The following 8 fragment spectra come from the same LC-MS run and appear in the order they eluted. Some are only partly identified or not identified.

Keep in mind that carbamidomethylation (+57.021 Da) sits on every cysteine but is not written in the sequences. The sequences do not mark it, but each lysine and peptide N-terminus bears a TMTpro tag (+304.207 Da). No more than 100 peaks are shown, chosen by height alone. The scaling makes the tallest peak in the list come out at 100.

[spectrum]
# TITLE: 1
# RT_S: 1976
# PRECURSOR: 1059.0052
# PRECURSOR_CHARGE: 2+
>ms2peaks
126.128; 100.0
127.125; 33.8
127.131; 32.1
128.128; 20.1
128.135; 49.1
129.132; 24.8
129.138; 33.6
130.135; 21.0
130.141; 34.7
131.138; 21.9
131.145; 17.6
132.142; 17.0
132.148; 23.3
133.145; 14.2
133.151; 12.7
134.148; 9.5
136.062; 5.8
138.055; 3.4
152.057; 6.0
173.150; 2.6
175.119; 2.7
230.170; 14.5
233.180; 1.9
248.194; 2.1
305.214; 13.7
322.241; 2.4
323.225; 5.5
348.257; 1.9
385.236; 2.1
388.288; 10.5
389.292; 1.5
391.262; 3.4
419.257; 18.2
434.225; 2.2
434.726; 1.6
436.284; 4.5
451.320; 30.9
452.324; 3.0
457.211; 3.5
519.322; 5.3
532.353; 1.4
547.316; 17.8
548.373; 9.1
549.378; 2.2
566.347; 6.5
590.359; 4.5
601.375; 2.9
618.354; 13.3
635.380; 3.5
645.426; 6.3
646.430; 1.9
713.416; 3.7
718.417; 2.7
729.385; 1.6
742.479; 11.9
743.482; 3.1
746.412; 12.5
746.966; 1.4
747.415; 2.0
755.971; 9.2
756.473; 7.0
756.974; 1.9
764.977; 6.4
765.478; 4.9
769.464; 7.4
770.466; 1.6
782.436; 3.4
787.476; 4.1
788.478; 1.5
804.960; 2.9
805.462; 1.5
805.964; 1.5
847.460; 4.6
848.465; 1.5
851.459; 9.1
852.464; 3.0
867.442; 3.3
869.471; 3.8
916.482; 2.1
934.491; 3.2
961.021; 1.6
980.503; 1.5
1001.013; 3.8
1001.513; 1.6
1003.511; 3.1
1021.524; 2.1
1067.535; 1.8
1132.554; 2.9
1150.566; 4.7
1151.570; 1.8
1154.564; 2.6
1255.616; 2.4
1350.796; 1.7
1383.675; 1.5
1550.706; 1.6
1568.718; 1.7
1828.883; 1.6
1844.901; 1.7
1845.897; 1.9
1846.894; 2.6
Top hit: NQAQTSSESS(ph)FDK, 0.98
Annotated peaks:
126.128 → reporter ion
127.125 → reporter ion
127.131 → reporter ion
128.128 → reporter ion
128.135 → reporter ion
129.132 → reporter ion
129.138 → reporter ion
130.135 → reporter ion
130.141 → reporter ion
131.138 → reporter ion
131.145 → reporter ion
132.142 → reporter ion
132.148 → reporter ion
133.145 → reporter ion
133.151 → reporter ion
134.148 → reporter ion
305.214 → whole tag
391.262 → a1
419.257 → b1
451.320 → y1
452.324 → y1 13C
519.322 → a2
547.316 → b2
566.347 → y2
590.359 → a3
618.354 → b3
713.416 → y3
718.417 → a4
729.385 → b4-NH3
746.412 → b4
747.415 → b4 13C
782.436 → y4-H3PO4
847.460 → b5
848.465 → b5 13C
869.471 → y5-H3PO4
916.482 → b6-H2O
934.491 → b6
1003.511 → b7-H2O
1021.524 → b7
1132.554 → b8-H2O
1150.566 → b8
1151.570 → b8 13C
1568.718 → b12-H3PO4

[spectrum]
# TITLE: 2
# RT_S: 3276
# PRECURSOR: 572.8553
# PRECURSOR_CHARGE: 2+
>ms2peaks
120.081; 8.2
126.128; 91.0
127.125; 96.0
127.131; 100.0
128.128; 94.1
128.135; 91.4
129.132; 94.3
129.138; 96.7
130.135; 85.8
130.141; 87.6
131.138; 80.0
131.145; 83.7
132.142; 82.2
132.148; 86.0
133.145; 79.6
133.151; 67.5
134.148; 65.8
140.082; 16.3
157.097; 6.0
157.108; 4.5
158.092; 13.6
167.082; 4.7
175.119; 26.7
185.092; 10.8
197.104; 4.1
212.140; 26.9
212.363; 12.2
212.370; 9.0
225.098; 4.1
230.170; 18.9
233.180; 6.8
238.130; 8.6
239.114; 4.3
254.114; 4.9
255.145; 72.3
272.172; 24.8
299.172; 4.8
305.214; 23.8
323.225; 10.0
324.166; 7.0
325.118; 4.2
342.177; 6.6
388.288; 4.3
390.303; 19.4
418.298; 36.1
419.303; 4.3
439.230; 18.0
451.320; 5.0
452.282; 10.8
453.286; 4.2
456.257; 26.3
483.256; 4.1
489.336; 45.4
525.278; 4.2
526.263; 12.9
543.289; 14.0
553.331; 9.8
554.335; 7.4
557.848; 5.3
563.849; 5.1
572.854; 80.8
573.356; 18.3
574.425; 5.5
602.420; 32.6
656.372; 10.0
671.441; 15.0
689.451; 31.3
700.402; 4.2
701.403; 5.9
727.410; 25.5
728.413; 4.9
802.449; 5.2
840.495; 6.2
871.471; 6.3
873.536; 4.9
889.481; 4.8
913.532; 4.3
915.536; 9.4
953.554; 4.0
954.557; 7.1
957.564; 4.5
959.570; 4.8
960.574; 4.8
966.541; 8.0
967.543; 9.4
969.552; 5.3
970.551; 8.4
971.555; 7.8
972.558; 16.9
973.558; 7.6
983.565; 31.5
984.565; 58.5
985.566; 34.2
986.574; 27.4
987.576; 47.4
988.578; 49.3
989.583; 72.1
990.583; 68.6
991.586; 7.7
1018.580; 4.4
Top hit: LALSPSPR, 0.99
Annotated peaks:
126.128 → reporter ion
127.125 → reporter ion
127.131 → reporter ion
128.128 → reporter ion
128.135 → reporter ion
129.132 → reporter ion
129.138 → reporter ion
130.135 → reporter ion
130.141 → reporter ion
131.138 → reporter ion
131.145 → reporter ion
132.142 → reporter ion
132.148 → reporter ion
133.145 → reporter ion
133.151 → reporter ion
134.148 → reporter ion
157.108 → y1-H2O
158.092 → y1-NH3
175.119 → y1
255.145 → y2-NH3
272.172 → y2
305.214 → whole tag
342.177 → y3-NH3
390.303 → a1
418.298 → b1
419.303 → b1 13C
439.230 → y4-NH3
456.257 → y4
489.336 → b2
525.278 → y5-H2O
526.263 → y5-NH3
543.289 → y5
563.849 → parent-H2O++
572.854 → parent++
573.356 → parent++ 13C
602.420 → b3
656.372 → y6
671.441 → b4-H2O
689.451 → b4
727.410 → y7
728.413 → y7 13C
873.536 → b6

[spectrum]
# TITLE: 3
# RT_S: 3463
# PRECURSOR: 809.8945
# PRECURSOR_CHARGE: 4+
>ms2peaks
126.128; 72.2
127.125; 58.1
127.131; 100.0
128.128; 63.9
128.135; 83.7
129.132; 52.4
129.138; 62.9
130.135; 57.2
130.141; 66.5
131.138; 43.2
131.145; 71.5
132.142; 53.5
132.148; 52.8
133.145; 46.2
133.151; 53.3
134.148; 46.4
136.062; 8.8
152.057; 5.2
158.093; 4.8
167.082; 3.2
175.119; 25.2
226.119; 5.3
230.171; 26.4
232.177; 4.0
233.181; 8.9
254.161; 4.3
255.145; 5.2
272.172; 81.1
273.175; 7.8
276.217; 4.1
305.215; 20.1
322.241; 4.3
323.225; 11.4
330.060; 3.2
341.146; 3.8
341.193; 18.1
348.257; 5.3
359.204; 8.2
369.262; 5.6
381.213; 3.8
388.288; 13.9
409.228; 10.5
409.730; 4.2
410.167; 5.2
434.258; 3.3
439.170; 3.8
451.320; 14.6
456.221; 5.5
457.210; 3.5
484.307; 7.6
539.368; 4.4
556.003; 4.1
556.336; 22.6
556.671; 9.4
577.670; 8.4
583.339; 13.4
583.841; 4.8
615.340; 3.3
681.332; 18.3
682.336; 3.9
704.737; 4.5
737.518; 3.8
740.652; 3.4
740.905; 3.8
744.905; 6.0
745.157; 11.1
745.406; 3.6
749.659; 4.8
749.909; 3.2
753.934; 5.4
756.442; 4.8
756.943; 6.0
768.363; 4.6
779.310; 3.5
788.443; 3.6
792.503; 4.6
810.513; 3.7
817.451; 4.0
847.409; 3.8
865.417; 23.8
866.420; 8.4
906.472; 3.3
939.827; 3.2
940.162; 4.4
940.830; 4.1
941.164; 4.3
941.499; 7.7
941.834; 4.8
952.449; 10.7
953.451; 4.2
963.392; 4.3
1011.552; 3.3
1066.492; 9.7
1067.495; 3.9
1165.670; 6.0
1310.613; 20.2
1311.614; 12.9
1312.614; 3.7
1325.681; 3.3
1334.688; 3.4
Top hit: KTEM(ox)DKS(ph)PFNSPSPQDS(ph)PR, 0.99
Annotated peaks:
126.128 → reporter ion
127.125 → reporter ion
127.131 → reporter ion
128.128 → reporter ion
128.135 → reporter ion
129.132 → reporter ion
129.138 → reporter ion
130.135 → reporter ion
130.141 → reporter ion
131.138 → reporter ion
131.145 → reporter ion
132.142 → reporter ion
132.148 → reporter ion
133.145 → reporter ion
133.151 → reporter ion
134.148 → reporter ion
158.093 → y1-NH3
175.119 → y1
226.119 → internal-PQ
254.161 → y2-H2O
255.145 → y2-NH3
272.172 → y2
273.175 → y2 13C
305.215 → whole tag
341.146 → internal-PQD
341.193 → y3-H3PO4
369.262 → b1++
439.170 → y3
456.221 → y4-H3PO4
484.307 → b3++
615.340 → b5++
681.332 → y6-H3PO4
682.336 → y6-H3PO4 13C
737.518 → b1
768.363 → y7-H3PO4
779.310 → y6
865.417 → y8-H3PO4
866.420 → y8-H3PO4 13C
906.472 → b7-NH3++
952.449 → y9-H3PO4
953.451 → y9-H3PO4 13C
963.392 → y8
1066.492 → y10-H3PO4
1067.495 → y10-H3PO4 13C
1165.670 → b5-CH4SO
1310.613 → y12-H3PO4
1311.614 → y12-H3PO4 13C
1312.614 → y12-H3PO4 13C2

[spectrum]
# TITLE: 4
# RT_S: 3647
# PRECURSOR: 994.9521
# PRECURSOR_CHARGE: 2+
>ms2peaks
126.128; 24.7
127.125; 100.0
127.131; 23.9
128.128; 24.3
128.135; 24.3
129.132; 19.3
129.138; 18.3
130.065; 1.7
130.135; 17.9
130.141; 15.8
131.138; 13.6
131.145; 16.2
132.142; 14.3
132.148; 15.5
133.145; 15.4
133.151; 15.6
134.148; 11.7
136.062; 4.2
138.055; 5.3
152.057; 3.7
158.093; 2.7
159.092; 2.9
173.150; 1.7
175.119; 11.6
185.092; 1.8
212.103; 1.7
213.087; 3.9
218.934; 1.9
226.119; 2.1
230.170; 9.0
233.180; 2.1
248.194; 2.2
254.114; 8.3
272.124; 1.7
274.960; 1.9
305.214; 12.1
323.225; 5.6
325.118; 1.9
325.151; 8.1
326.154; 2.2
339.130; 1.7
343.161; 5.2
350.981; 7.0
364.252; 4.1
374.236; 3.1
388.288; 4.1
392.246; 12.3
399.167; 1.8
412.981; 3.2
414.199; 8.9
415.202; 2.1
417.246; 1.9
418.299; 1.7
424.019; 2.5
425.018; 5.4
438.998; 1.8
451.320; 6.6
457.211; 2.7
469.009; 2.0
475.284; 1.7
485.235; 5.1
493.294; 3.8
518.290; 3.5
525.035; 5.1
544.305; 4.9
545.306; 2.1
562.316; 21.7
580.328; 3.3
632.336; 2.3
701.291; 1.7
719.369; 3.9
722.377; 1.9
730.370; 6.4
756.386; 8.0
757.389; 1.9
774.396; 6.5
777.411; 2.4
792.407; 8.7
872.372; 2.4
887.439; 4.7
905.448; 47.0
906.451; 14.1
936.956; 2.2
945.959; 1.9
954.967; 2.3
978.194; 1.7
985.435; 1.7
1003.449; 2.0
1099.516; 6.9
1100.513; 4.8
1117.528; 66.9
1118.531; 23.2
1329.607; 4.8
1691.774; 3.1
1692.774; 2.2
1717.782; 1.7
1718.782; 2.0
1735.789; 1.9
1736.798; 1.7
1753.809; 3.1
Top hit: STS(ph)PDPDWSSQLER, 0.99
Annotated peaks:
126.128 → reporter ion
127.125 → reporter ion
127.131 → reporter ion
128.128 → reporter ion
128.135 → reporter ion
129.132 → reporter ion
129.138 → reporter ion
130.135 → reporter ion
130.141 → reporter ion
131.138 → reporter ion
131.145 → reporter ion
132.142 → reporter ion
132.148 → reporter ion
133.145 → reporter ion
133.151 → reporter ion
134.148 → reporter ion
158.093 → y1-NH3
159.092 → imm. W
175.119 → y1
185.092 → internal-PD-CO
213.087 → internal-PD
305.214 → whole tag
364.252 → a1
392.246 → b1
399.167 → internal-PDW
417.246 → y3
475.284 → b2-H2O
493.294 → b2
562.316 → b3-H3PO4
632.336 → y5
701.291 → internal-PDWSSQ
719.369 → y6
774.396 → b5-H3PO4
872.372 → b5
887.439 → y7-H2O
905.448 → y7
906.451 → y7 13C
945.959 → parent-H3PO4++
1003.449 → y8-NH3
1099.516 → y9-H2O
1100.513 → y9-H2O 13C
1117.528 → y9
1118.531 → y9 13C
1329.607 → y11

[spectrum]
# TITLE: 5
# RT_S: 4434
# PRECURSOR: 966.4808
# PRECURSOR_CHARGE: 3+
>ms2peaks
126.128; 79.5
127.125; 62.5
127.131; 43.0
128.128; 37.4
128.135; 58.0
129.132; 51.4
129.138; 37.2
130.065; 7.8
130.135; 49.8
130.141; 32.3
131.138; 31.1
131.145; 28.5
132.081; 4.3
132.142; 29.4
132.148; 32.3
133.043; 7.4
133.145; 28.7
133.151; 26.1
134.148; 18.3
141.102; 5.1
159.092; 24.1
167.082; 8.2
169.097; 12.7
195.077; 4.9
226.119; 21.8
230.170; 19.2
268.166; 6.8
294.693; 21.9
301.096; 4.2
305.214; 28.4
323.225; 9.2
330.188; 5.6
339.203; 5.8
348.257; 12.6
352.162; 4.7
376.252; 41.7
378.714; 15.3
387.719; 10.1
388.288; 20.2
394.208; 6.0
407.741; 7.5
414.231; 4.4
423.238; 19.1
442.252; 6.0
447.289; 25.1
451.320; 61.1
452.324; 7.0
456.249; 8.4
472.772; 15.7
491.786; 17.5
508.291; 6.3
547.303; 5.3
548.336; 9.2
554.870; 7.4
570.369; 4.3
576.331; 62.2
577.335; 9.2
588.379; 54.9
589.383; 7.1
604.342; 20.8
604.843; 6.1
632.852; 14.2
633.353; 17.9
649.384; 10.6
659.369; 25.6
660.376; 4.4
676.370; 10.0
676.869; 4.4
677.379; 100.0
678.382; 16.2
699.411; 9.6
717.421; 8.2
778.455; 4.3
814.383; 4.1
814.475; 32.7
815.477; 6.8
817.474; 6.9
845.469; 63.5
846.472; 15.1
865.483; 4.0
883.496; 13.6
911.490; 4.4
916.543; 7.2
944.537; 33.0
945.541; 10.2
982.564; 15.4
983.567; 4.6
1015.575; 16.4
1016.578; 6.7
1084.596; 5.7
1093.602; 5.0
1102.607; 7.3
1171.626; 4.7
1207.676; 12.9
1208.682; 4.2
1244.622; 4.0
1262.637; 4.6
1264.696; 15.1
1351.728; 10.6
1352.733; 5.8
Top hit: AAETPAVASCWSGPQVS(ph)PEHK, 0.99
Annotated peaks:
126.128 → reporter ion
127.125 → reporter ion
127.131 → reporter ion
128.128 → reporter ion
128.135 → reporter ion
129.132 → reporter ion
129.138 → reporter ion
130.135 → reporter ion
130.141 → reporter ion
131.138 → reporter ion
131.145 → reporter ion
132.142 → reporter ion
132.148 → reporter ion
133.043 → imm. C(cam)
133.145 → reporter ion
133.151 → reporter ion
134.148 → reporter ion
141.102 → internal-PA-CO
159.092 → imm. W
169.097 → internal-PA
226.119 → internal-PQ
268.166 → internal-PAV
294.693 → y2++
305.214 → whole tag
339.203 → internal-PAVA
348.257 → a1
376.252 → b1
407.741 → y4++
442.252 → y5-H3PO4++
447.289 → b2
451.320 → y1
452.324 → y1 13C
491.786 → y6-H3PO4++
548.336 → a3
570.369 → y2-H2O
576.331 → b3
577.335 → b3 13C
588.379 → y2
589.383 → y2 13C
604.342 → y8-H3PO4++
604.843 → y8-H3PO4++ 13C
632.852 → y9-H3PO4++
633.353 → y9-H3PO4++ 13C
649.384 → a4
659.369 → b4-H2O
660.376 → b4-H2O 13C
676.370 → y10-H3PO4++
676.869 → y10-H3PO4++ 13C
677.379 → b4
678.382 → b4 13C
699.411 → y3-H2O
717.421 → y3
814.475 → y4
815.477 → y4 13C
817.474 → a6
845.469 → b6
846.472 → b6 13C
883.496 → y5-H3PO4
916.543 → a7
944.537 → b7
945.541 → b7 13C
982.564 → y6-H3PO4
983.567 → y6-H3PO4 13C
1015.575 → b8
1016.578 → b8 13C
1084.596 → b9-H2O
1102.607 → b9
1207.676 → y8-H3PO4
1208.682 → y8-H3PO4 13C
1244.622 → b10-H2O
1262.637 → b10
1264.696 → y9-H3PO4
1351.728 → y10-H3PO4
1352.733 → y10-H3PO4 13C

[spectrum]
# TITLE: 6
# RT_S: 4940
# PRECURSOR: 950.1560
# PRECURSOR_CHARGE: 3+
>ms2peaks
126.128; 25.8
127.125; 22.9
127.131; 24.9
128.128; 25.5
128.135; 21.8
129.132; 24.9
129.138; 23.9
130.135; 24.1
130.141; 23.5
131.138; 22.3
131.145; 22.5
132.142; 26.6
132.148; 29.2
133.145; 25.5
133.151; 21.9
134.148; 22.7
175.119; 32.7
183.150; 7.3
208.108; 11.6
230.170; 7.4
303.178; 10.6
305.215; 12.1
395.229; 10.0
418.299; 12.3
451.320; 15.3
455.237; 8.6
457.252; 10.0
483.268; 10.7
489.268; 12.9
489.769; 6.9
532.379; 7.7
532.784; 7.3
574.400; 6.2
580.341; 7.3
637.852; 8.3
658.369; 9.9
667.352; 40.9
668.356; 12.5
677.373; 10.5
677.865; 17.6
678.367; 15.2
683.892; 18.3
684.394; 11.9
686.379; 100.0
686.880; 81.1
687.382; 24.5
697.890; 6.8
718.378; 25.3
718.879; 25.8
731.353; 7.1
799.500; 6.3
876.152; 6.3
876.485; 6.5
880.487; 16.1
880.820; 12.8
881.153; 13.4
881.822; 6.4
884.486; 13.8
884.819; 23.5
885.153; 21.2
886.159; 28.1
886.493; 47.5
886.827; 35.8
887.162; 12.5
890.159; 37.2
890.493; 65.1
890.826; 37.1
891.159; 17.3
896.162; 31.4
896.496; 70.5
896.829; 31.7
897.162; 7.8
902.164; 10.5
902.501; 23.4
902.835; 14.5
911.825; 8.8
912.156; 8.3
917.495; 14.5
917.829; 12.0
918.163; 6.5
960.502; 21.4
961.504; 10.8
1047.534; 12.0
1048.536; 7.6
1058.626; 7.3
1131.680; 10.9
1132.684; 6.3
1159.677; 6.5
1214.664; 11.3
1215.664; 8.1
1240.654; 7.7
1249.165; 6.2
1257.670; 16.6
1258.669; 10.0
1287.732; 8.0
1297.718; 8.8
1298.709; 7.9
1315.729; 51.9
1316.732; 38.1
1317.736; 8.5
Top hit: LRELAGNTSS(ph)PPLSPGRPSPM(ox)QR, 0.80 / LRELAGNTSSPPLS(ph)PGRPSPM(ox)QR, 0.05
Annotated peaks for the first candidate:
126.128 → reporter ion
127.125 → reporter ion
127.131 → reporter ion
128.128 → reporter ion
128.135 → reporter ion
129.132 → reporter ion
129.138 → reporter ion
130.135 → reporter ion
130.141 → reporter ion
131.138 → reporter ion
131.145 → reporter ion
132.142 → reporter ion
132.148 → reporter ion
133.145 → reporter ion
133.151 → reporter ion
134.148 → reporter ion
175.119 → y1
303.178 → y2
305.215 → whole tag
395.229 → internal-PPLS
418.299 → b1
483.268 → y4-CH4SO
574.400 → b2
580.341 → b8++
658.369 → b10-H3PO4++
667.352 → y6-CH4SO
668.356 → y6-CH4SO 13C
686.379 → y13-CH4SO++
686.880 → y13-CH4SO++ 13C
687.382 → y13-CH4SO++ 13C2
718.378 → y13++
718.879 → y13++ 13C
731.353 → y6
799.500 → b4-NH3
917.495 → parent-H3PO4+++
917.829 → parent-H3PO4+++ 13C
918.163 → parent-H3PO4+++ 13C2
1058.626 → b7
1131.680 → a8
1132.684 → a8 13C
1159.677 → b8
1315.729 → b10-H3PO4
1316.732 → b10-H3PO4 13C
1317.736 → b10-H3PO4 13C2

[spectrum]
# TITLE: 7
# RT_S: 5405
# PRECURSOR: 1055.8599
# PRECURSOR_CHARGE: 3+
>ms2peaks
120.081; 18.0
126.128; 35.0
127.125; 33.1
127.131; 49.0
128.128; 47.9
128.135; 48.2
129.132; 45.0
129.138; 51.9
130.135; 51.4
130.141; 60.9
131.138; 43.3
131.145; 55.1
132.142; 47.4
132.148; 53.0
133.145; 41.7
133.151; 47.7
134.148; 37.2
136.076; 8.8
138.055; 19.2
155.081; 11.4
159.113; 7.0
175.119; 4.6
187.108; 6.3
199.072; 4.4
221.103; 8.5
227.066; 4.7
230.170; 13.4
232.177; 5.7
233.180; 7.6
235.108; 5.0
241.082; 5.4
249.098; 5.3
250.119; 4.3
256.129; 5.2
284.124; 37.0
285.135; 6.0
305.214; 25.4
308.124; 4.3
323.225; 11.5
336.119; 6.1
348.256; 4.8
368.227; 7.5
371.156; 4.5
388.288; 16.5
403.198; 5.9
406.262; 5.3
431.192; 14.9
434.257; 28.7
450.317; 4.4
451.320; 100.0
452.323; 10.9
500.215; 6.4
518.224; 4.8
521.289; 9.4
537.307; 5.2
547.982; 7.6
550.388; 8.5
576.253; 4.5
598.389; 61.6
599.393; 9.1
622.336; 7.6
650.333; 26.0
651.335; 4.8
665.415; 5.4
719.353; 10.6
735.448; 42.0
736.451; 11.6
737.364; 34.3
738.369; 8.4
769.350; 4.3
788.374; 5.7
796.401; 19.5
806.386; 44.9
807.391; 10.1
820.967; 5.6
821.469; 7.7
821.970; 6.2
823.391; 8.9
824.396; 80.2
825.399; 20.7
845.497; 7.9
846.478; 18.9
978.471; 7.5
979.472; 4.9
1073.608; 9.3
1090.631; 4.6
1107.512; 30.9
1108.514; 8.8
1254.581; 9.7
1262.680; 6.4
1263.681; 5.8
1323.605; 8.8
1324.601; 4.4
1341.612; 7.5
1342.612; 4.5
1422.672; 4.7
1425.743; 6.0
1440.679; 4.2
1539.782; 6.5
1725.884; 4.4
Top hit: ESESSPGEFSVSVNYGDQVQHFK, 0.99
Annotated peaks:
120.081 → imm. F
126.128 → reporter ion
127.125 → reporter ion
127.131 → reporter ion
128.128 → reporter ion
128.135 → reporter ion
129.132 → reporter ion
129.138 → reporter ion
130.135 → reporter ion
130.141 → reporter ion
131.138 → reporter ion
131.145 → reporter ion
132.142 → reporter ion
132.148 → reporter ion
133.145 → reporter ion
133.151 → reporter ion
134.148 → reporter ion
136.076 → imm. Y
155.081 → internal-PG
159.113 → internal-SV-CO
187.108 → internal-SV
235.108 → internal-FS
284.124 → internal-PGE
285.135 → internal-HF
305.214 → whole tag
336.119 → internal-YGD
368.227 → y3++
371.156 → internal-SPGE
406.262 → a1
431.192 → internal-PGEF
434.257 → b1
451.320 → y1
452.323 → y1 13C
518.224 → internal-PGEFS
521.289 → b2
537.307 → y6-NH3++
598.389 → y2
599.393 → y2 13C
622.336 → a3
650.333 → b3
651.335 → b3 13C
719.353 → b4-H2O
735.448 → y3
736.451 → y3 13C
737.364 → b4
738.369 → b4 13C
796.401 → a5
806.386 → b5-H2O
807.391 → b5-H2O 13C
824.396 → b5
825.399 → b5 13C
845.497 → y4-H2O
846.478 → y4-NH3
978.471 → b7
979.472 → b7 13C
1073.608 → y6-NH3
1090.631 → y6
1107.512 → b8
1108.514 → b8 13C
1254.581 → b9
1262.680 → y8
1263.681 → y8 13C
1323.605 → b10-H2O
1324.601 → b10-H2O 13C
1341.612 → b10
1342.612 → b10 13C
1422.672 → b11-H2O
1425.743 → y9
1440.679 → b11
1539.782 → y10
1725.884 → y12

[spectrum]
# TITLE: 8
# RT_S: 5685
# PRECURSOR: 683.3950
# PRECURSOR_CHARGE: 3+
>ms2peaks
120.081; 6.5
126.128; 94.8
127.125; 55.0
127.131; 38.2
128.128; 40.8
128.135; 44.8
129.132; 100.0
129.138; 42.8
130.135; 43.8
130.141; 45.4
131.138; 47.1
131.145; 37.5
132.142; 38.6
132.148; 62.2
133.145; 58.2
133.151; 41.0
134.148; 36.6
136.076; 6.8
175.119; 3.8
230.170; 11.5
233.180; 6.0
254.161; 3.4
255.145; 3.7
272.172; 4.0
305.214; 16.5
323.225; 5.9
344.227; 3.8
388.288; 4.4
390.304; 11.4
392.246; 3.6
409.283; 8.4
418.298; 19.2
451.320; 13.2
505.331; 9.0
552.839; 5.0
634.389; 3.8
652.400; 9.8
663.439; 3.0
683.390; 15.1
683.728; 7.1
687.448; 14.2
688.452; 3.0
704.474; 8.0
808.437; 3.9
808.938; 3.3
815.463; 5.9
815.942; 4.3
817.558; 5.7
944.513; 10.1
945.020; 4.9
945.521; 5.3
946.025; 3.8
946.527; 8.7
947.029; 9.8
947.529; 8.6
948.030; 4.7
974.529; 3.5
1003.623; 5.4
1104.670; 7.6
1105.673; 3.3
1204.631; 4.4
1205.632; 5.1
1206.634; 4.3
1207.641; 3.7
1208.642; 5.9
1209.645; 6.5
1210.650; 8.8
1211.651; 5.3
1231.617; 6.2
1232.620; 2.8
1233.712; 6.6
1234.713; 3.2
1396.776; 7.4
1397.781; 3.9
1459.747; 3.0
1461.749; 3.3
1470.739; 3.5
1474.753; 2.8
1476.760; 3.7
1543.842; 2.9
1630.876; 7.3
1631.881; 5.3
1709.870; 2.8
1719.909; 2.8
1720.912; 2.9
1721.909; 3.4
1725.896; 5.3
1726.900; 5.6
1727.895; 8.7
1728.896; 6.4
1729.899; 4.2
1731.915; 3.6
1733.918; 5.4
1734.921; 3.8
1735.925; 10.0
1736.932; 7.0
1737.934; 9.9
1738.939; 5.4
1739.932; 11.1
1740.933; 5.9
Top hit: LSFYETGEIPRK, 0.99
Annotated peaks:
120.081 → imm. F
126.128 → reporter ion
127.125 → reporter ion
127.131 → reporter ion
128.128 → reporter ion
128.135 → reporter ion
129.132 → reporter ion
129.138 → reporter ion
130.135 → reporter ion
130.141 → reporter ion
131.138 → reporter ion
131.145 → reporter ion
132.142 → reporter ion
132.148 → reporter ion
133.145 → reporter ion
133.151 → reporter ion
134.148 → reporter ion
136.076 → imm. Y
254.161 → internal-PR
305.214 → whole tag
344.227 → y3-NH3++
390.304 → a1
409.283 → y4++
418.298 → b1
451.320 → y1
505.331 → b2
552.839 → y7++
634.389 → b3-H2O
652.400 → b3
683.390 → parent+++
683.728 → parent+++ 13C
687.448 → y3-NH3
688.452 → y3-NH3 13C
704.474 → y3
815.463 → b4
815.942 → y11++
817.558 → y4
944.513 → b5
945.521 → b5 13C
1003.623 → y6
1104.670 → y7
1105.673 → y7 13C
1231.617 → b8
1232.620 → b8 13C
1233.712 → y8
1234.713 → y8 13C
1396.776 → y9
1397.781 → y9 13C
1543.842 → y10
1630.876 → y11
1631.881 → y11 13C

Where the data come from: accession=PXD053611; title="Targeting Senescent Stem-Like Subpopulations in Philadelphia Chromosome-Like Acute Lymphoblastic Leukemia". Origin (species): Mus musculus. Recorded for this sample: run type: fraction series; material: leukemia cells from xenograft; health: CRLF2-rearranged Ph-like B-cell acute lymphoblastic leukemia; treatment: ruxolitinib in vivo; extract: TiO2 phosphopeptide enrichment; mixed channels: ruxolitinib 0, 3, 7, 28, 56 days in two xenograft models; fraction: 20. Digestion enzyme: trypsin. Fragmentation: HCD; instrument: Q Exactive HF.